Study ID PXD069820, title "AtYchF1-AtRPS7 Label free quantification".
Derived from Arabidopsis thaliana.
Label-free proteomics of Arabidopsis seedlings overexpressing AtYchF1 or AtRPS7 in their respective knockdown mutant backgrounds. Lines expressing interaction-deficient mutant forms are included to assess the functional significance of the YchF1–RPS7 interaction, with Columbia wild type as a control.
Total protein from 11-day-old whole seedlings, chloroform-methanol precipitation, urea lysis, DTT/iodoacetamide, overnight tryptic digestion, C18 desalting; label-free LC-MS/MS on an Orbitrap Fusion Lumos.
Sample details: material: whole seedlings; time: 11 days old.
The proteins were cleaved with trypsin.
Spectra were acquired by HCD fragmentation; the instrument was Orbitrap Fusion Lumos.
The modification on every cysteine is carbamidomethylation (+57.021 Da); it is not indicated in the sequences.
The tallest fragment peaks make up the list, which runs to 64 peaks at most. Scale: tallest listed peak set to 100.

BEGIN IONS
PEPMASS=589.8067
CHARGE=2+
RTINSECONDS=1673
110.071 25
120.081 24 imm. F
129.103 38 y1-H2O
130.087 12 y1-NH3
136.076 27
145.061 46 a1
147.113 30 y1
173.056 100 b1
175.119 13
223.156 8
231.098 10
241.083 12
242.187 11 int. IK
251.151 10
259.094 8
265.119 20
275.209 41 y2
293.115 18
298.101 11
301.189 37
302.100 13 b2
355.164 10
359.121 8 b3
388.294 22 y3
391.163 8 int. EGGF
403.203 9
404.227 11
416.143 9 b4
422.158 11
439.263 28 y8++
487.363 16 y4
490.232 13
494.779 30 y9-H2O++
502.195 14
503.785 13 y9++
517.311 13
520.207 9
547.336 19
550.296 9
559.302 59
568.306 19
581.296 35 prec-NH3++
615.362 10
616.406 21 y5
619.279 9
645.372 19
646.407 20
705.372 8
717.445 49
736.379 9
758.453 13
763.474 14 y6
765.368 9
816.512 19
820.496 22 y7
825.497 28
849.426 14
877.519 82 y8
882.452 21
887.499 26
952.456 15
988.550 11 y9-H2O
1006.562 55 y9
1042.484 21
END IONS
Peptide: (+43.01)-EEGGFEVIKK (high)
Molecular formula: C52H83N13O18
Explained intensity: 50%
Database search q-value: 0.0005